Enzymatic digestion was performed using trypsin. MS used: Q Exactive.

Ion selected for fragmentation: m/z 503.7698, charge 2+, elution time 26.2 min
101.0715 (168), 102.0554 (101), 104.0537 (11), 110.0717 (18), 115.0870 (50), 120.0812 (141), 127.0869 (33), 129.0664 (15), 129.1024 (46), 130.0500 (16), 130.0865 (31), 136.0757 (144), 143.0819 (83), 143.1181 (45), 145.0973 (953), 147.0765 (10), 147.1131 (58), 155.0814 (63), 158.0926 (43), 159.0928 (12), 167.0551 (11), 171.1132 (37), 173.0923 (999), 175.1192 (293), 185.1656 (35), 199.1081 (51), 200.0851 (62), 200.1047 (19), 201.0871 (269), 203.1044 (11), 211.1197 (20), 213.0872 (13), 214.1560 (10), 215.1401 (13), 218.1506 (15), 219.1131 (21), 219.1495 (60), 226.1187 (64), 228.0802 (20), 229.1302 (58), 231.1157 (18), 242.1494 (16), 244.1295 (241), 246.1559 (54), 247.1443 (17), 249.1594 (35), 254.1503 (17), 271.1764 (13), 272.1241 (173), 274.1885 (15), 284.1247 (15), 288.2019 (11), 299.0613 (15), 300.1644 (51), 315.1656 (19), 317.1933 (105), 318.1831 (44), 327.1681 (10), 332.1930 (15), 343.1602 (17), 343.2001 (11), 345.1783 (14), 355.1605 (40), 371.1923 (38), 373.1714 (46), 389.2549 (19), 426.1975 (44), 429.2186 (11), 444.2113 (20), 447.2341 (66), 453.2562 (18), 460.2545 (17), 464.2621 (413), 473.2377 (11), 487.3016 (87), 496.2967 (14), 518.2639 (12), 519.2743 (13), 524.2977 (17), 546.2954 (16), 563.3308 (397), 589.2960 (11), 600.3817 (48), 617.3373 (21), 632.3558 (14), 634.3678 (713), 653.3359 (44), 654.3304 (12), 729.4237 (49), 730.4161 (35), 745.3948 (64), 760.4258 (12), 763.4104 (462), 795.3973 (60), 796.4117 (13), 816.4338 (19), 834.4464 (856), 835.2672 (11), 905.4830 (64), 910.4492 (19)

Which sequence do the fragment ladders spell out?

The neutral mass is 1005.525 Da for the 2+ precursor at m/z 503.7698.

y ions read from the C-terminal end; the starting point is water plus a proton (19.018):
y1 175.1192: +156.1014 = R
y2 246.1559: +71.0367 = A
y3 317.1933: +71.0374 = A
y4 464.2621: +147.0688 = F
y5 563.3308: +99.0687 = V
y6 634.3678: +71.0370 = A
y7 763.4104: +129.0426 = E
y8 834.4464: +71.0360 = A
y9 905.4830: +71.0366 = A
Last y -> MH+ (whole peptide): 101.05 = T

Reading from the N-terminal end, the b series starts at a proton (1.007):
b2 173.0923: +172.0850 = possibly A + T
b3 244.1295: +71.0372 = A
b4 373.1714: +129.0419 = E
b5 444.2113: +71.0399 = A

The peptide that matches is TAAEAVFAAR, with a calculated mass of 1005.524 Da.

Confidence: 99%
Annotated peaks:
y1: 175.1192
y2: 246.1559
y3: 317.1933
y4: 464.2621
y5: 563.3308
y6: 634.3678
y7: 763.4104
y8: 834.4464
y9: 905.4830
b2: 173.0923
b3: 244.1295
b4: 373.1714
b5: 444.2113
y1-NH3: 158.0926
y2-NH3: 229.1302
y3-NH3: 300.1644
y4-NH3: 447.2341
y6-NH3: 617.3373
y7-H2O: 745.3948
y8-H2O: 816.4338
b2-H2O: 155.0814
b3-H2O: 226.1187
b4-H2O: 355.1605
b5-H2O: 426.1975
a2: 145.0973
a4: 345.1783
internal-AA-CO: 115.0870
internal-AA: 143.0819
internal-AV-CO: 143.1181
internal-AV: 171.1132
internal-AE: 201.0871
internal-FA: 219.1131
internal-VF-CO: 219.1495
internal-VF: 247.1443
internal-AAE: 272.1241
internal-AVF: 318.1831
internal-AAEA: 343.1602
internal-AEAV: 371.1923
immonium E: 102.0554
immonium F: 120.0812